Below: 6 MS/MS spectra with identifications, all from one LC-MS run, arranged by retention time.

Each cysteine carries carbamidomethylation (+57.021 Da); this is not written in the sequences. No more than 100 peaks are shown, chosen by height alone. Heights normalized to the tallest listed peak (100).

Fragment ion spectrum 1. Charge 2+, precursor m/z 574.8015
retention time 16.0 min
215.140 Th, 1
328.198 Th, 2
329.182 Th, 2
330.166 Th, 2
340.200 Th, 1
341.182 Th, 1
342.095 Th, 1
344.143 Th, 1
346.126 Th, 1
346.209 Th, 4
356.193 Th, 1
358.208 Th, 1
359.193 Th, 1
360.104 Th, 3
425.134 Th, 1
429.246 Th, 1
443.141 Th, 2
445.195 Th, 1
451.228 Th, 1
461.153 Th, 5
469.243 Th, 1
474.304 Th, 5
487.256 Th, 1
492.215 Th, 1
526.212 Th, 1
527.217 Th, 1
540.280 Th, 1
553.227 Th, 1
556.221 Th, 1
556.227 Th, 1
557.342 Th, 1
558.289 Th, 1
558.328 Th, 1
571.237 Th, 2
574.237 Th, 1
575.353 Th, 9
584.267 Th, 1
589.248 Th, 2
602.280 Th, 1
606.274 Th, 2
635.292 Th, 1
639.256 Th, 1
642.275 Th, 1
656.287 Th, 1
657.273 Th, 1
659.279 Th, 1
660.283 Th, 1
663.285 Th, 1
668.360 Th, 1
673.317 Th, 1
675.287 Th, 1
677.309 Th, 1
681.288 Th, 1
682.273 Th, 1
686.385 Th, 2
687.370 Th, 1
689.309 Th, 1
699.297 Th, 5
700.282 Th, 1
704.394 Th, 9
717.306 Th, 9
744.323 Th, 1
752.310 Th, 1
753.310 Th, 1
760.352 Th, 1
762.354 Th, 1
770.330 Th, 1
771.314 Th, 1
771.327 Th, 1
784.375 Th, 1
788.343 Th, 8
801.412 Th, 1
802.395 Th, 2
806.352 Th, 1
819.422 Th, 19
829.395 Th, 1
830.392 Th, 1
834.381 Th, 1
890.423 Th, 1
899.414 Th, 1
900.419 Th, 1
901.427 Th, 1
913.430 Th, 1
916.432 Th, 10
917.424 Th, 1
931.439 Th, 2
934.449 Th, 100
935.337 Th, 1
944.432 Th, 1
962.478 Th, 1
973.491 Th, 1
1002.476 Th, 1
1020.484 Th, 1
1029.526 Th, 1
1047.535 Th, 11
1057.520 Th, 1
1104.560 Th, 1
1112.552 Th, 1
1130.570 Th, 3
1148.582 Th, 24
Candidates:
* TIDDETKQAK	high, 90%
Peak annotations: y8 934.449 | parent 1148.582 | y7 819.422 | y9 1047.535 | y8-H2O 916.432 | y6 704.394 | y4 474.304 | int(DDET) 461.153 | y3 346.209 | int(DDE) 360.104 | y6-H2O 686.385 | y3-NH3 329.182 | b3 330.166 | y7-NH3 802.395 | y3-H2O 328.198 | b8 931.439 | b9 1002.476 | int(TKQA) 429.246 | y7-H2O 801.412 | b8-H2O 913.430 | b4 445.195 | int(TKQ) 358.208 | y8-NH3 917.424 | y9-H2O 1029.526 | y5-H2O 557.342 | b6 675.287 | int(DET) 346.126 | b6-H2O 657.273 | int(TKQ-H2O) 340.200 | y5-NH3 558.328 | int(IDD) 344.143 | b5-H2O 556.227 | int(DDE-H2O) 342.095 | y6-NH3 687.370 | int(ETK-H2O) 341.182 | int(ETK) 359.193 | b2 215.140

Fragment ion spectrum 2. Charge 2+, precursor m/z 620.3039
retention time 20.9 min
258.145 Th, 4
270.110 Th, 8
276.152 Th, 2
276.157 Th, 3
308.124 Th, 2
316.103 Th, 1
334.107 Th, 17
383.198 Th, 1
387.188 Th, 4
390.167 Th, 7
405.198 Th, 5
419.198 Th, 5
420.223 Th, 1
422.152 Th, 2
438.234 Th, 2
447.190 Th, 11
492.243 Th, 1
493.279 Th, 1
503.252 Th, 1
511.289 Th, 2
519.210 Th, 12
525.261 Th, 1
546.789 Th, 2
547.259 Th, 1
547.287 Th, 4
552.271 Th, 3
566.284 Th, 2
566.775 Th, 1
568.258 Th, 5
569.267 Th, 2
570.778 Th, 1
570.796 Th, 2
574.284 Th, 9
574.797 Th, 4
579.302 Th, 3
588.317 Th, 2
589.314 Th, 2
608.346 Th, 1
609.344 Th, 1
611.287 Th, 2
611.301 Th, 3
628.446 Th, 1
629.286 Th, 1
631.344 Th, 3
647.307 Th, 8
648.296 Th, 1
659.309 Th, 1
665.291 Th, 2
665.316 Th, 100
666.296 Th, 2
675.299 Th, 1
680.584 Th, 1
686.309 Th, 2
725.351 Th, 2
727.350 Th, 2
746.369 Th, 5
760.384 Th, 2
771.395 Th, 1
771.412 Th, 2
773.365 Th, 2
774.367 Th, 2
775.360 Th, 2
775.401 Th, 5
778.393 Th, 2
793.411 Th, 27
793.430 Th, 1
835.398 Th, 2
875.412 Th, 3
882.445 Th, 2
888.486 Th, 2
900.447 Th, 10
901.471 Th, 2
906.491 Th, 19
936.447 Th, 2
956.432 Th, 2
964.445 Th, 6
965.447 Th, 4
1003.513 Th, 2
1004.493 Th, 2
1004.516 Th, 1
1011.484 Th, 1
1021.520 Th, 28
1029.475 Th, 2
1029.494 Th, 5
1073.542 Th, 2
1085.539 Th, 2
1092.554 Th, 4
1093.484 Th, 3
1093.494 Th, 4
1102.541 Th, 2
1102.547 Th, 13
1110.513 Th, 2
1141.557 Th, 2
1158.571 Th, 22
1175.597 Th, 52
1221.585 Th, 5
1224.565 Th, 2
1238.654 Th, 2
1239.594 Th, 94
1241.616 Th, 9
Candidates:
* M[+15.9949]ADLKPYEEK	very high, 99%
Peak annotations: y5 665.316 | parent 1239.594 | y8 1021.520 | y6 793.411 | y7 906.491 | b3 334.107 | int(PYEE) 519.210 | b4 447.190 | b8-CH4SO 900.447 | y5-H2O 647.307 | b3-CH4SO 270.110 | int(PYE) 390.167 | b8 964.445 | b9-CH4SO 1029.494 | a4 419.198 | y3 405.198 | y6-H2O 775.401 | y4 568.258 | b8 13C 965.447 | y2-H2O 258.145 | y3-H2O 387.188 | y9 1092.554 | parent-H2O²⁺ 611.301 | y2 276.157 | b9 1093.484 | y9²⁺ 546.789 | a8 936.447 | y8-NH3 1004.493 | y7-H2O 888.486 | b5-CH4SO 511.289 | b7 835.398 | y8-H2O 1003.513 | y5-NH3 648.296 | y8-H2O 13C 1004.516

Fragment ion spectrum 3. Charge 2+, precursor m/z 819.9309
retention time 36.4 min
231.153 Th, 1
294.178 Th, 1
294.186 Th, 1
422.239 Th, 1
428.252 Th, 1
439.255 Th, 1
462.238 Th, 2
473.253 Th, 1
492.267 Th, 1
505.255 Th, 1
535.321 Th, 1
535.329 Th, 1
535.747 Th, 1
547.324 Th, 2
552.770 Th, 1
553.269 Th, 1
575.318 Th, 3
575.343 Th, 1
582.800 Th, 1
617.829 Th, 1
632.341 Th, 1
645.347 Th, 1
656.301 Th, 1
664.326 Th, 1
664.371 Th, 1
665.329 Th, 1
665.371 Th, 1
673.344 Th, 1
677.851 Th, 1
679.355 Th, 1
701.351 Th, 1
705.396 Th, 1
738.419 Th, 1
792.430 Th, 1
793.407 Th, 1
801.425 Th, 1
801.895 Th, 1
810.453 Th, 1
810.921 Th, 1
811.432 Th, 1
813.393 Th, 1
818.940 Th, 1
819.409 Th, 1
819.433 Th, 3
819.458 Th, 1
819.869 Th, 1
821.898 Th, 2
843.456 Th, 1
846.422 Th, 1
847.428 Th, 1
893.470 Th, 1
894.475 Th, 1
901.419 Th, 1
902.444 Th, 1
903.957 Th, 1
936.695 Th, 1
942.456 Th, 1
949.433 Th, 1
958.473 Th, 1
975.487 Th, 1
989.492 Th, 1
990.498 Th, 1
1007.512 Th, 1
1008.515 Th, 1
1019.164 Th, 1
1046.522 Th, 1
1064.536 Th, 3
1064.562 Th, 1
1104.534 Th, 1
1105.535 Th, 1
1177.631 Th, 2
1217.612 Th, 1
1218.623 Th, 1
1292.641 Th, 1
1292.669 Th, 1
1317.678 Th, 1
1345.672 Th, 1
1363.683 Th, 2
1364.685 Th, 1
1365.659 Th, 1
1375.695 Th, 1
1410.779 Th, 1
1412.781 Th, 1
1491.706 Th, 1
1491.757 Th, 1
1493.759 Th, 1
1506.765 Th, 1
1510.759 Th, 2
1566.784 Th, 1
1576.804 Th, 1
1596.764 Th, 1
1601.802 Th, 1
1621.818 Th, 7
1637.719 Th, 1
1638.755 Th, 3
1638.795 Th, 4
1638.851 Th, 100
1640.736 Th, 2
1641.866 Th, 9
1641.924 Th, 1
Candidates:
* KFADIGNTQELQFK	high, 90%
Peak annotations: parent 1638.851 | y9 1064.536 | b5 575.318 | y10 1177.631 | b4 462.238 | a5 547.324 | y12 1363.683 | y13 1510.759 | y6 792.430 | y12 13C 1364.685 | parent-NH3²⁺ 811.432 | y7 893.470 | b12²⁺ 673.344 | b12-H2O²⁺ 664.326 | b11 1217.612 | b6 632.341 | b10 1104.534 | y3 422.239 | b9 975.487 | y4 535.329 | y11 1292.641 | b12 1345.672 | y7 13C 894.475 | b10²⁺ 13C 553.269 | a12 1317.678 | b10²⁺ 552.770 | y8 1007.512 | y8-H2O 989.492 | y5 664.371 | y8 13C 1008.515 | b11 13C 1218.623 | y2 294.186 | b10 13C 1105.535 | parent-H2O²⁺ 810.921 | y5 13C 665.371 | y8-H2O 13C 990.498 | y9-H2O 1046.522 | b9-NH3 958.473 | y13-NH3 1493.759

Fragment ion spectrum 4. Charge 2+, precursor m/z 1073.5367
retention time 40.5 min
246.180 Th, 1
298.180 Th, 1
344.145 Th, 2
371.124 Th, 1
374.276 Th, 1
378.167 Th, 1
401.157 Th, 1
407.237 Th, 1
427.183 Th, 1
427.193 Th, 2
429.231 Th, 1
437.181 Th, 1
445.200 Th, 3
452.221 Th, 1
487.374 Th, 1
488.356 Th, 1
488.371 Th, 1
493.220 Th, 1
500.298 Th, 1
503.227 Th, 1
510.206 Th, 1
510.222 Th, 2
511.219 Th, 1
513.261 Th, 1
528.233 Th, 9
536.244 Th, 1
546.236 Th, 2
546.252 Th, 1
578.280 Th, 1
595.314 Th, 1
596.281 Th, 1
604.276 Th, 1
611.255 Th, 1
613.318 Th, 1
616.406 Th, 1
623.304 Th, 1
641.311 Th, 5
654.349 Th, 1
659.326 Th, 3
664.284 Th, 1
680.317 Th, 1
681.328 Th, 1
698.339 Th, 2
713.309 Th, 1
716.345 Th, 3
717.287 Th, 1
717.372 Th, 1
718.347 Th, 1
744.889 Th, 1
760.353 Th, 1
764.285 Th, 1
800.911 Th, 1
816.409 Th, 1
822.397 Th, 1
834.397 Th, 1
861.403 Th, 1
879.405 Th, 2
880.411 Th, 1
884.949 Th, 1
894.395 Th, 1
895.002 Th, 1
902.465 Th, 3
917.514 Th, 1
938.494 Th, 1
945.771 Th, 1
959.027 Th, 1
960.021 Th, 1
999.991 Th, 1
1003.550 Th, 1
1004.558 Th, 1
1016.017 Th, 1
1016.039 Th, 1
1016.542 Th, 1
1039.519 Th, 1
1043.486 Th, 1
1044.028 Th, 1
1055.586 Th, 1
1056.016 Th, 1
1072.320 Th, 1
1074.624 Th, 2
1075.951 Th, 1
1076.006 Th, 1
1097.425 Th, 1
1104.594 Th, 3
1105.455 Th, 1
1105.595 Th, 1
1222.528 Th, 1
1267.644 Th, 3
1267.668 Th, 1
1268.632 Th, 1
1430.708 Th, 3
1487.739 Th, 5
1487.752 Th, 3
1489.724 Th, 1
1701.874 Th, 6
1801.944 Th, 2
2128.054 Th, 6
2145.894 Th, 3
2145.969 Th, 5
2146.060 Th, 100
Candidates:
* DDITTLGYYTSGNEELKVK	very high, 99%
Peak annotations: parent 2146.060 | b5-H2O 528.233 | y15 1701.874 | b6-H2O 641.311 | y13 1487.739 | y12 1430.708 | b6 659.326 | b7 716.345 | b4 445.200 | y10 1104.594 | y11 1267.644 | b7-H2O 698.339 | b3 344.145 | b8 879.405 | b5 546.236 | b8 13C 880.411 | y10 13C 1105.595 | y3 374.276 | y2 246.180 | y14²⁺ 800.911 | b8-H2O 861.403 | y5 616.406 | b4-H2O 427.183 | y18²⁺ 1016.017 | y9 13C 1004.558 | y9 1003.550

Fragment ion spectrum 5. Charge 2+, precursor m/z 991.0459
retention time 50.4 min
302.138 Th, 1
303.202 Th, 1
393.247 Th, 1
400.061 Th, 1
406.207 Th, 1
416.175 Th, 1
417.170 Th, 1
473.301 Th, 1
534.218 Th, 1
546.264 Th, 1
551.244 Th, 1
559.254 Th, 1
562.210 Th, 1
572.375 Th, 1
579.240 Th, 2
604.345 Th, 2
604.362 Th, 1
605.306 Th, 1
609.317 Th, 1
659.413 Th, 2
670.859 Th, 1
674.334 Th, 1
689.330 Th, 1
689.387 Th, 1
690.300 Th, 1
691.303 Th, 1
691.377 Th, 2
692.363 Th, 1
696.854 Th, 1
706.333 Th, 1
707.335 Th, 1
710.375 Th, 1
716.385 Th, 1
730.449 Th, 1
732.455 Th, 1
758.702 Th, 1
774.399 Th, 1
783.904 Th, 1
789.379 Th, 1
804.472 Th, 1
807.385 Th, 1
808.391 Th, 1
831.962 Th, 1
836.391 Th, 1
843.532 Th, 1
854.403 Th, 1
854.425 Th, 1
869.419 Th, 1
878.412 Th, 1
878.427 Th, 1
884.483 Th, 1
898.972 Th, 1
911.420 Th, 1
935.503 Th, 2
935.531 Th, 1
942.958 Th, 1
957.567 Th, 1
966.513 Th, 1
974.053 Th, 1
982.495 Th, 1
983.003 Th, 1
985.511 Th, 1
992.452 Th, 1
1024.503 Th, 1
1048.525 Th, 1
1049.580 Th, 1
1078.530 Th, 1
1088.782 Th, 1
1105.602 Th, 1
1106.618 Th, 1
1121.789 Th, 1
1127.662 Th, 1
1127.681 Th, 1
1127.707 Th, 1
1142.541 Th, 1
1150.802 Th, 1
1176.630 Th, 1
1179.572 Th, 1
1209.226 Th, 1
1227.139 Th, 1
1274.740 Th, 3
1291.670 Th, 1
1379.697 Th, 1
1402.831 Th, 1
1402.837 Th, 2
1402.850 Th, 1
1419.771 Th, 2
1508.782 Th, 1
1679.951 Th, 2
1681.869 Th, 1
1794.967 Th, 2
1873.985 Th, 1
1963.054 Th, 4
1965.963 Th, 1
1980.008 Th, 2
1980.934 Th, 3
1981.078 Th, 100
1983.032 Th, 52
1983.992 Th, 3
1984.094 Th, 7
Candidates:
* SVDNYKFGLNLASVGLGVK	high, 90%
Peak annotations: parent 1981.078 | y13 1274.740 | y7 659.413 | b5 579.240 | y16 1679.951 | y14 1402.837 | y17 1794.967 | b7 854.403 | y12 1127.681 | y10 957.567 | a5 551.244 | y3 303.202 | y8 730.449 | b6-H2O 689.330 | y5 473.301 | b6-NH3 690.300 | b14 1508.782 | b8 911.420 | b6-NH3 13C 691.303 | b7-H2O 836.391 | y9 843.532 | b9 1024.503 | b15-H2O²⁺ 774.399 | b5-NH3 562.210 | b3 302.138 | b4 416.175 | y6 572.375 | b13-NH3²⁺ 696.854 | y16-NH3²⁺ 831.962
Likely also present: TSIFDKDAGIMLSPNFVK (2+), giving y3 393.247 | y5 604.345 | y6 691.377 | b6 692.363 | b7 807.385 | b8 878.427 | y8 935.503 | b10 1048.525 | y10 1105.602 | b11 1179.572 | y12 1291.670 | y13 1419.771 | y15 1681.869

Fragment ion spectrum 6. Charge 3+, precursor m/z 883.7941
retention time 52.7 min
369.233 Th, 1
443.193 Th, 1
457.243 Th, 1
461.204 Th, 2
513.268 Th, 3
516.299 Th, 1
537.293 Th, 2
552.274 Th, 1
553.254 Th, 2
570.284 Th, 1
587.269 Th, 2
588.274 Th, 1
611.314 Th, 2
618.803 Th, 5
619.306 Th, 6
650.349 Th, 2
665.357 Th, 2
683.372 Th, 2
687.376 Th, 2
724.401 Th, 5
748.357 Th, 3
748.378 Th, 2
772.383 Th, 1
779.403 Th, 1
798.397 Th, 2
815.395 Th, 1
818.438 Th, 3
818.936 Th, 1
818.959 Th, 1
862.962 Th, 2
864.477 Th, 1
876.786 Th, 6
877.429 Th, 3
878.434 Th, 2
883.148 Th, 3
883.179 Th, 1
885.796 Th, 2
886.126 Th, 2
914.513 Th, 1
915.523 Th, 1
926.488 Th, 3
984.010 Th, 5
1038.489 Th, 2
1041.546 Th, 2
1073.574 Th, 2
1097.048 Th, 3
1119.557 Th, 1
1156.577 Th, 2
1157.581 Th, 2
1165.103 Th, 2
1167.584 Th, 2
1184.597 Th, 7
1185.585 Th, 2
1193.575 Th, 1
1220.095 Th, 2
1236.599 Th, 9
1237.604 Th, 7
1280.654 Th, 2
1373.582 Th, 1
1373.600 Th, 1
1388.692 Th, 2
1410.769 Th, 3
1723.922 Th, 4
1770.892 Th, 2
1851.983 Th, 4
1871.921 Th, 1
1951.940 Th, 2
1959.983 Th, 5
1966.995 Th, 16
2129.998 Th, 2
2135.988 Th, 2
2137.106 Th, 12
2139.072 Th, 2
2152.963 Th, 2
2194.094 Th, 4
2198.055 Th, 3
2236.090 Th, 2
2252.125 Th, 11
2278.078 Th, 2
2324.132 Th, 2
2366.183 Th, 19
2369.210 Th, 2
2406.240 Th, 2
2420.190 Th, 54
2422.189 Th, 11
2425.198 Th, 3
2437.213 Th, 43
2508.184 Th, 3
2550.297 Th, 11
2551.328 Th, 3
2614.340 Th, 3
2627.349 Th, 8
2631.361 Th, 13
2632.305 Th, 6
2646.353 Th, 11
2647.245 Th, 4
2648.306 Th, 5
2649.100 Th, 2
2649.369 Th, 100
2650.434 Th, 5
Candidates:
* VLANDGLDQSGIDSLTEKGFEVITK	high, 90%
Peak annotations: parent 2649.369 | y23-NH3 2420.190 | y23 2437.213 | y22 2366.183 | y18 1966.995 | y20 2137.106 | y21 2252.125 | y24 2550.297 | y18²⁺ 984.010 | y16 1723.922 | y17 1851.983 | b5 513.268 | y17²⁺ 926.488 | b7 683.372 | b6-NH3 553.254 | b7-H2O 665.357 | b8 798.397 | y15²⁺ 818.959 | b6-H2O 552.274 | b6 570.284
Likely also present: LLPESFPEKQQLPYDLGYAYFK (3+), giving y3 457.243 | b6 687.376 | y10 1236.599 | b12 1410.769 | y16 1959.983 | y18 2194.094

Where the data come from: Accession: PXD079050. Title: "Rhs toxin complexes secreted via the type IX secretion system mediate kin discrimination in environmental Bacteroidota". Source organism: Chryseobacterium nematophagum. Sample details: material: culture supernatant (secreted proteins); time: overnight culture; extract: TCA precipitation. Digested with trypsin. Instrument = timsTOF HT.